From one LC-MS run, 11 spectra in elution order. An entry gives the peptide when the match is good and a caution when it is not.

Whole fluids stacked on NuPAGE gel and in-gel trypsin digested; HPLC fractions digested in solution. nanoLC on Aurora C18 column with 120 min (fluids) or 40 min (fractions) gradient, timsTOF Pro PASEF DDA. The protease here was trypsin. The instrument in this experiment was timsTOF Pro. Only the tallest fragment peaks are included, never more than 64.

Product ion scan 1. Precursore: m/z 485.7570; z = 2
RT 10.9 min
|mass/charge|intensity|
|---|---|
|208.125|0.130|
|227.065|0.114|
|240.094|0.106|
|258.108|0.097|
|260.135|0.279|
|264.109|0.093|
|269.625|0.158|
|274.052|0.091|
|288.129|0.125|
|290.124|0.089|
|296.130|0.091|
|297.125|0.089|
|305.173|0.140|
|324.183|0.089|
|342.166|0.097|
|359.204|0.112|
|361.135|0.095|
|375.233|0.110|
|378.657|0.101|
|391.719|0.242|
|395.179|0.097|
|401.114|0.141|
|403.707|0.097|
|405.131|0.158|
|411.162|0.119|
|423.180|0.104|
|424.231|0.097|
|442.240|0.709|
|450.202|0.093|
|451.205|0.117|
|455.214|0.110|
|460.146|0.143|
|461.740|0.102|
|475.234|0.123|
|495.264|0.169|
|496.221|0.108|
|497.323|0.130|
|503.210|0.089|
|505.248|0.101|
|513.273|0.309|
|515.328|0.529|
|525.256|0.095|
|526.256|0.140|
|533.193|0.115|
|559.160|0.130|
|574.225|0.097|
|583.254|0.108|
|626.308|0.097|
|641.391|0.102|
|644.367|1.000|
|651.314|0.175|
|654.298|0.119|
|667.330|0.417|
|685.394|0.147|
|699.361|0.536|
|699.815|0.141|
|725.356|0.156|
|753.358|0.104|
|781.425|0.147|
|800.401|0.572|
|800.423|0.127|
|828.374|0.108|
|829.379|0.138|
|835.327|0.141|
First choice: GLTWAHSAK
How sure: 45%
Could also be: GITWAHSAK - 45%
Measured neutral mass: 969.499 Da
Identified fragments (top candidate): 442.240 -> y4 | 800.401 -> y7 | 699.361 -> y6 | 513.273 -> y5 | 495.264 -> y5-H2O | 753.358 -> b7 | 395.179 -> internal WAH | 403.707 -> b8-H2O 2+ | 424.231 -> y4-H2O

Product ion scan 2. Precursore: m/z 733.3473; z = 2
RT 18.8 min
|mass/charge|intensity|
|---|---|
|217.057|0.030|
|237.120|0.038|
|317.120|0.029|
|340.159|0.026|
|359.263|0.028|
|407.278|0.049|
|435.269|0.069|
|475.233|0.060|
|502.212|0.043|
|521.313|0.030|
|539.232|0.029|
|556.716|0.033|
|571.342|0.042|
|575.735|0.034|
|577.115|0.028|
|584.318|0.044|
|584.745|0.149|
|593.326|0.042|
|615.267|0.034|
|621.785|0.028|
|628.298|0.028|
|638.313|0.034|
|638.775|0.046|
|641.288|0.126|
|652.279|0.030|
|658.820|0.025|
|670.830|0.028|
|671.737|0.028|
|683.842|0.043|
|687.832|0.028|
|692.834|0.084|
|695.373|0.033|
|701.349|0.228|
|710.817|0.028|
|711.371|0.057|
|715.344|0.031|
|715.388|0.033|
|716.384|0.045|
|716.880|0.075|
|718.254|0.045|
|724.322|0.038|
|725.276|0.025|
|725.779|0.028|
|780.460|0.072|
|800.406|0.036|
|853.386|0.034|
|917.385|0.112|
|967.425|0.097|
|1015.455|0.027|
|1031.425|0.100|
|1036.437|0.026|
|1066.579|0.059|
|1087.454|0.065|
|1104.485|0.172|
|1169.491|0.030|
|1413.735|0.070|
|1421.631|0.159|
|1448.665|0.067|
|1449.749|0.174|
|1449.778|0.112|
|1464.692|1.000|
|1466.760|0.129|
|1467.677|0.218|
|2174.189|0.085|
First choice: AIIHNYSQM(+15.99)NMK
How sure: 55%
Could also be: AIIHNYSQMNM(+15.99)K - 35%
Measured neutral mass: 1464.680 Da
Identified fragments (top candidate): 701.349 -> precursor-CH4SO 2+ | 1104.485 -> y9-CH4SO | 584.745 -> y9 2+ | 641.288 -> y10 2+ | 917.385 -> y7 | 1031.425 -> y8 | 967.425 -> y8-CH4SO | 435.269 -> b4 | 475.233 -> y4-CH4SO | 407.278 -> a4 | 575.735 -> y9-H2O 2+ | 853.386 -> y7-CH4SO | 539.232 -> y4

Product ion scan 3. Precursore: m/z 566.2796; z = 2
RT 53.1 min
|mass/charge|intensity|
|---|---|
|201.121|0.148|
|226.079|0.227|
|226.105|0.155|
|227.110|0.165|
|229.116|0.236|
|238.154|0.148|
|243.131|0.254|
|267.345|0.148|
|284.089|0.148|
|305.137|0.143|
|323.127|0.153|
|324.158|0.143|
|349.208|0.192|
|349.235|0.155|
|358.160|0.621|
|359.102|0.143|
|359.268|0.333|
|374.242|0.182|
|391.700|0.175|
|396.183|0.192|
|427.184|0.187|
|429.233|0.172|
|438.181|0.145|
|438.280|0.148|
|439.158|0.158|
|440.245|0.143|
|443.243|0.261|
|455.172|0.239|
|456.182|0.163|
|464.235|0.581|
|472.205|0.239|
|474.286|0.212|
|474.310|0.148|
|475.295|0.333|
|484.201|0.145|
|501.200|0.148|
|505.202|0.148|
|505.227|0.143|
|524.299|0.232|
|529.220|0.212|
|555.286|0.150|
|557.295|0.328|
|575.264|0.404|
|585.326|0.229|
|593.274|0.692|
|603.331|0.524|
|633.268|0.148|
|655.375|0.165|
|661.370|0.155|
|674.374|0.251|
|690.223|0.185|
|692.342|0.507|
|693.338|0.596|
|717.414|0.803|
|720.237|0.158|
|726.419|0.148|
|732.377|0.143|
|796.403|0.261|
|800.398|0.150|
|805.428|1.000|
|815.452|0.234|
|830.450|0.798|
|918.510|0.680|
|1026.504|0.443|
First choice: DGENLEDLVK
How sure: 75%
Could also be: none of these - 25%
Measured neutral mass: 1130.545 Da
Identified fragments: 830.450 -> y7 | 603.331 -> y5 | 359.268 -> y3 | 585.326 -> y5-H2O | 474.286 -> y4 | 529.220 -> b5 | 284.089 -> b3-H2O

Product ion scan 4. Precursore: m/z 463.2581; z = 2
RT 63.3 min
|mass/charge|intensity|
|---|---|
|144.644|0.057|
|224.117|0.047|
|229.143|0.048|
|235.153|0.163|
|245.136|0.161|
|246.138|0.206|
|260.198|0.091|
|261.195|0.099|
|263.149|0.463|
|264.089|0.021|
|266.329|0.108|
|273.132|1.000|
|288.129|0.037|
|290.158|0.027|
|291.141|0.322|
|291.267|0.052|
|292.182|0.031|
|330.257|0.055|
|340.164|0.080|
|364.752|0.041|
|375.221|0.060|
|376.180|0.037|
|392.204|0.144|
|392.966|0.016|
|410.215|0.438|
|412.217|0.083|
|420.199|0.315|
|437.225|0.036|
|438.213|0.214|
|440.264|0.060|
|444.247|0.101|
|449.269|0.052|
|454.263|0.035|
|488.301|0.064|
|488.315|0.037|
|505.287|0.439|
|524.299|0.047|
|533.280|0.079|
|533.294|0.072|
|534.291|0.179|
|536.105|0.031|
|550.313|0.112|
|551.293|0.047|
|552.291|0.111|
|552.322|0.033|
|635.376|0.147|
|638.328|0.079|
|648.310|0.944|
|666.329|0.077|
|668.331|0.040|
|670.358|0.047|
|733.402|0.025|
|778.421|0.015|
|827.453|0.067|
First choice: unidentified
Measured neutral mass: 924.502 Da

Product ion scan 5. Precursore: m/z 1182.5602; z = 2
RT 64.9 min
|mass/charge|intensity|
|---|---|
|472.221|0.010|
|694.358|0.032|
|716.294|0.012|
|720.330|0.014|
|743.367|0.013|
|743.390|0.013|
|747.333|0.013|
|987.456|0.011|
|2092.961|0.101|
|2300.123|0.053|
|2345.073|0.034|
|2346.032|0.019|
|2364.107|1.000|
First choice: ASLPGM(+15.99)VAEDGPNLYISDAYHK
How sure: 60%
Could also be: none of these - 40%
Measured neutral mass: 2363.106 Da
Identified fragments: 2364.107 -> precursor | 2092.961 -> y19 | 720.330 -> y6 | 743.367 -> b8 | 987.456 -> b10

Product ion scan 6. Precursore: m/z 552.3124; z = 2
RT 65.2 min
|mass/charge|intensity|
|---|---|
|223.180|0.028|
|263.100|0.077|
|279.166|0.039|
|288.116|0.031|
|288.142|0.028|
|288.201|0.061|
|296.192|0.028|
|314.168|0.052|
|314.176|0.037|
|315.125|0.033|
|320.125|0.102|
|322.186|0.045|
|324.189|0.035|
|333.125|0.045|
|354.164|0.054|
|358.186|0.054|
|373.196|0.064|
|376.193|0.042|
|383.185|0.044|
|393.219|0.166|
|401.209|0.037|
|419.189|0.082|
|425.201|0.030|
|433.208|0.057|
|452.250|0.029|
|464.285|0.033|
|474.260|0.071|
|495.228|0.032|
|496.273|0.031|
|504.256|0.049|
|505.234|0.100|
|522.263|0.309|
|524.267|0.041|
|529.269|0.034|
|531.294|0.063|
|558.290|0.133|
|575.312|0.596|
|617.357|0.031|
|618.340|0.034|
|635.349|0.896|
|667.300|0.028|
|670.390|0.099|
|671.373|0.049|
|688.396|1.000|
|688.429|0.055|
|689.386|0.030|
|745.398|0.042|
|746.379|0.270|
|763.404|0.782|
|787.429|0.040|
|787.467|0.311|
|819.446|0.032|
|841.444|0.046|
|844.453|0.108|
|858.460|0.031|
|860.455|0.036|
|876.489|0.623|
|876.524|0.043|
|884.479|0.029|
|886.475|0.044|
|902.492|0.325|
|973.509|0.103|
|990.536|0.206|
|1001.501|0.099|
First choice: LNLQLEAFR
How sure: 99%
Calculated mass: 1102.6135 Da | Matched intensity: 47% | Source protein: Zona pellucida sperm-binding protein 3 (zp3b, A0A6P6JSI6) | Measured neutral mass: 1102.610 Da
Identified fragments: 635.349 -> y5 | 763.404 -> y6 | 876.489 -> y7 | 522.263 -> y4 | 746.379 -> y6-NH3 | 990.536 -> y8 | 393.219 -> y3 | 973.509 -> y8-NH3 | 505.234 -> y4-NH3 | 373.196 -> y6-H2O 2+ | 314.168 -> internal LEA | 504.256 -> y4-H2O | 322.186 -> y2 | 745.398 -> y6-H2O | 376.193 -> y3-NH3 | 324.189 -> b3-NH3 | 452.250 -> b4-NH3

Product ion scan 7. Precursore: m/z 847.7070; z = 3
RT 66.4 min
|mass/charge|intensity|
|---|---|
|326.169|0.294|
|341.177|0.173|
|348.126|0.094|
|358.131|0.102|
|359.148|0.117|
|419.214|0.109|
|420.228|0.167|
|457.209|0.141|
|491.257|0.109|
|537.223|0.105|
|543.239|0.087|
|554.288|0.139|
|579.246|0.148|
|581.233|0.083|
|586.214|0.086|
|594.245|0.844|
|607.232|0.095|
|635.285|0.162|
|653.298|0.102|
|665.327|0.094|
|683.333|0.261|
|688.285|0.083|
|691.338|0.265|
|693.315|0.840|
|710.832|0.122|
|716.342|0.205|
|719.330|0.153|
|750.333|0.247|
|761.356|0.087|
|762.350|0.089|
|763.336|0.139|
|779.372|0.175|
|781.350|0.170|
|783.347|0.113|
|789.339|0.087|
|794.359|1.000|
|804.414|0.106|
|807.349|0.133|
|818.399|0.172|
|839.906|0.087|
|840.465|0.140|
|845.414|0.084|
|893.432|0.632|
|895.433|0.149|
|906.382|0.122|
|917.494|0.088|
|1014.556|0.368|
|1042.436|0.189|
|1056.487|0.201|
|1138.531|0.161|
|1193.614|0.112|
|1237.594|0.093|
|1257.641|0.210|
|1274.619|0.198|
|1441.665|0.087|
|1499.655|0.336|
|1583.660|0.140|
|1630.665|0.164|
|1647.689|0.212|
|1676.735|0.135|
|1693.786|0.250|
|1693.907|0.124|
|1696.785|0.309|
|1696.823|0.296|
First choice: SIFAM(+15.99)SQC(+57.02)TPDSSGYVTVGC(+57.02)MAR
How sure: 90%
Calculated mass: 2540.0804 Da | Matched intensity: 43% | Source protein: Uncharacterized protein LOC113047280 isoform X1 (LOC113047280, A0A6P6JZJ7) | Measured neutral mass: 2540.099 Da
Identified fragments: 794.359 -> y7 | 594.245 -> y5 | 693.315 -> y6 | 893.432 -> y8 | 1499.655 -> y14 | 750.333 -> y14 2+ | 1056.487 -> y9 | 1042.436 -> b9 | 781.350 -> b7 | 1630.665 -> b15-H2O | 635.285 -> b6-H2O | 1583.660 -> y15-NH3 | 763.336 -> b7-H2O | 537.223 -> y4 | 653.298 -> b6 | 607.232 -> internal PDSSGY

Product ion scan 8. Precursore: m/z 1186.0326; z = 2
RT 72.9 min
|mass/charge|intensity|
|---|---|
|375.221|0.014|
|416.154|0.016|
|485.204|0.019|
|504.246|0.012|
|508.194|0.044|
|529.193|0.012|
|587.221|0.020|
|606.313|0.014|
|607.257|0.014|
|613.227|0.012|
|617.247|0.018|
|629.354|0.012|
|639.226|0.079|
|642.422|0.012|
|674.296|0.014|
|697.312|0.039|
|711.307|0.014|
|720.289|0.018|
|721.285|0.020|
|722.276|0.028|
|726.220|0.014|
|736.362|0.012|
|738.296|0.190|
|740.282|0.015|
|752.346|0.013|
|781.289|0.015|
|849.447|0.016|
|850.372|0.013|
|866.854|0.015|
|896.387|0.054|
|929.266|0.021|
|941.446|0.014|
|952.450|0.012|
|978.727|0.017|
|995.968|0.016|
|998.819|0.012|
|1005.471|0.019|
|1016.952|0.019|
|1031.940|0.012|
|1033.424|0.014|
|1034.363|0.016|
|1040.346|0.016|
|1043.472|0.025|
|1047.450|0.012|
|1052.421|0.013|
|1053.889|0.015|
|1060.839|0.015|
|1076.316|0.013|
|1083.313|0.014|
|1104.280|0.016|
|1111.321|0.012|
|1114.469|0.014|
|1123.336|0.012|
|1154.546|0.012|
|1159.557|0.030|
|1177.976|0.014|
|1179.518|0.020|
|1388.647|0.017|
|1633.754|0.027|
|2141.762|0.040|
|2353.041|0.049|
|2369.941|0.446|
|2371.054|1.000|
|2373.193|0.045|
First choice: M(+15.99)GTAMMVPTEGGDLDLTC(+57.02)TNLK
How sure: 30%
Could also be: MGTAM(+15.99)MVPTEGGDLDLTC(+57.02)TNLK - 25%; MGTAMM(+15.99)VPTEGGDLDLTC(+57.02)TNLK - 5%; none of these - 40%
Measured neutral mass: 2370.051 Da
Identified fragments (top candidate): 2371.054 -> precursor | 738.296 -> b7 | 639.226 -> b6 | 508.194 -> b5 | 1633.754 -> y15 | 720.289 -> b7-H2O | 849.447 -> y7 | 674.296 -> b7-CH4SO | 736.362 -> y6

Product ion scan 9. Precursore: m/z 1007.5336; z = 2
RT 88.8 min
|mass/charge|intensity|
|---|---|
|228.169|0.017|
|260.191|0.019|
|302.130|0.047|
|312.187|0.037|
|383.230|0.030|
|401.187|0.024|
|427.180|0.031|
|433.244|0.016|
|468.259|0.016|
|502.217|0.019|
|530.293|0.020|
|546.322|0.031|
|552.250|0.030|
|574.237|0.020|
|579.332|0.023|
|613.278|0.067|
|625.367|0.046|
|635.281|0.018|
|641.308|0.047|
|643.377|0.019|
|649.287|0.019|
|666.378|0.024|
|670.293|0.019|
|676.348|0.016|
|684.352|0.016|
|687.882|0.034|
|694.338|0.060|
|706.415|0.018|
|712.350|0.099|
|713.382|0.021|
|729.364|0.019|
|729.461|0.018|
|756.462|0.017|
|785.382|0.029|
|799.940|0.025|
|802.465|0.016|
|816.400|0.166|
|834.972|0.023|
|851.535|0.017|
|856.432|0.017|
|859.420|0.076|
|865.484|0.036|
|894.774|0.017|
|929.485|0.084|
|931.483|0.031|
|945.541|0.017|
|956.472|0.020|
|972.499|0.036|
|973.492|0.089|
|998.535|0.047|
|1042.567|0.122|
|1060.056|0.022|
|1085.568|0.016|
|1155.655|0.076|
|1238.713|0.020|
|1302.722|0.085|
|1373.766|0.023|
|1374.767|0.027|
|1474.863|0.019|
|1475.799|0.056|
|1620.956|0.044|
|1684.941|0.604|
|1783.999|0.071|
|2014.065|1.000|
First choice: DDVPLTAFILISM(+15.99)NHALK
How sure: 99%
Calculated mass: 2013.0605 Da | Matched intensity: 74% | Measured neutral mass: 2013.053 Da
Identified fragments: 2014.065 -> precursor | 1684.941 -> y15 | 816.400 -> y7 | 1042.567 -> y9 | 712.350 -> b7 | 1302.722 -> y11 | 929.485 -> y8 | 859.420 -> b8 | 1155.655 -> y10 | 1783.999 -> y16 | 694.338 -> b7-H2O | 641.308 -> b6 | 998.535 -> precursor-H2O 2+ | 302.130 -> a3 | 865.484 -> y8-CH4SO | 972.499 -> b9 | 427.180 -> b4 | 383.230 -> internal PLTA | 1374.767 -> y12 isotope | 1373.766 -> y12 | 530.293 -> internal PLTAF | 1238.713 -> y11-CH4SO | 643.377 -> internal PLTAFI | 729.364 -> y6 | 684.352 -> a7 | 1085.568 -> b10 | 433.244 -> internal LTAF

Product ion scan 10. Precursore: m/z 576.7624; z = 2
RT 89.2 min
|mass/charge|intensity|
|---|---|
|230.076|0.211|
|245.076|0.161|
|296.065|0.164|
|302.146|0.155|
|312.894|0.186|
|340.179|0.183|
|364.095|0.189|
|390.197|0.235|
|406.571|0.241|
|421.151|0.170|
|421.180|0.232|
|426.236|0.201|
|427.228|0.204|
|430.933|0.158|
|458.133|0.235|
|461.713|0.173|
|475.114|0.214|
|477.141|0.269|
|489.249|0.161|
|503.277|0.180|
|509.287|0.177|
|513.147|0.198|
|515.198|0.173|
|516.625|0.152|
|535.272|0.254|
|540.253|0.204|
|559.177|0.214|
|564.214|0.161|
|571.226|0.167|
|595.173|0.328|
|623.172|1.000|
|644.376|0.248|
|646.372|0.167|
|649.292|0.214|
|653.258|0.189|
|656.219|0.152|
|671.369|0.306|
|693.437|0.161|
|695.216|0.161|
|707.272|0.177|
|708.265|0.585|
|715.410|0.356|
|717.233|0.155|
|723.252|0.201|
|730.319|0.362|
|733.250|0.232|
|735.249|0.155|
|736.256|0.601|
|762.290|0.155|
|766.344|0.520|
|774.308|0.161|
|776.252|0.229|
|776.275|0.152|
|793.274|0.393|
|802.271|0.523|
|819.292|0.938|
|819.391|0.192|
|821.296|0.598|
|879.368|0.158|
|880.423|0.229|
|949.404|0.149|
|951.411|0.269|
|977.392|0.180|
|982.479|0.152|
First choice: ERTC(+57.02)C(+57.02)GGKGK
How sure: 25%
Could also be: none of these - 75%
Measured neutral mass: 1151.510 Da
Identified fragments: 821.296 -> b7 | 766.344 -> y7 | 707.272 -> b5 | 949.404 -> b8

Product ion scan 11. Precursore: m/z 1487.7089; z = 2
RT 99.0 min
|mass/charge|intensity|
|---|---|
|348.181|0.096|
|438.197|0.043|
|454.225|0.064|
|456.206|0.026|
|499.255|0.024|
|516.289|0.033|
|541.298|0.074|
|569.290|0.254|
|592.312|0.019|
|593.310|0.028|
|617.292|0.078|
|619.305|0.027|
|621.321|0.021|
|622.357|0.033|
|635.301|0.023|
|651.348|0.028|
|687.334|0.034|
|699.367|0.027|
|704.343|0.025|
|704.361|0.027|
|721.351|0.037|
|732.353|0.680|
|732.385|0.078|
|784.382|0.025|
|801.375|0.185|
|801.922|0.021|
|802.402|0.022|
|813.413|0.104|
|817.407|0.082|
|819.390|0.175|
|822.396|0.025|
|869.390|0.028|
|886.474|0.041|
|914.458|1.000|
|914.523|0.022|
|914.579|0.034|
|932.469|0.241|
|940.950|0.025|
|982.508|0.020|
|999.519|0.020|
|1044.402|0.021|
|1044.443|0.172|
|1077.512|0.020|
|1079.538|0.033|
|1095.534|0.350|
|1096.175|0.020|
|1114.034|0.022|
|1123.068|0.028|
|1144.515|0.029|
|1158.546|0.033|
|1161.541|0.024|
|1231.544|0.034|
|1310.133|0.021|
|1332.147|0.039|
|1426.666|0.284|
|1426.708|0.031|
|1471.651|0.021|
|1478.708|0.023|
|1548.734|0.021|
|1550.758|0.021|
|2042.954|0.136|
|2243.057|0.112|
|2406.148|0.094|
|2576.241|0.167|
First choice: (-17.03)-QTVSGIYSIYPAGDIPVSVYC(+57.02)EMISGGK
How sure: 90%
Calculated mass: 2973.4140 Da | Matched intensity: 77% | Measured neutral mass: 2973.403 Da
Identified fragments: 914.458 -> b9-H2O | 732.353 -> b7 | 1095.534 -> b10 | 1426.666 -> y13 | 569.290 -> b6 | 932.469 -> b9 | 801.375 -> b8-H2O | 819.390 -> b8 | 1044.443 -> y9 | 2576.241 -> y24 | 2042.954 -> y19 | 2243.057 -> y21 | 348.181 -> y4 | 2406.148 -> y22 | 541.298 -> a6 | 454.225 -> internal PAGDI | 438.197 -> b5-H2O | 1332.147 -> y25 2+ | 721.351 -> y7 | 704.361 -> a7 | 456.206 -> b5 | 1478.708 -> precursor-H2O 2+ | 1548.734 -> b15 | 1077.512 -> b10-H2O | 592.312 -> y6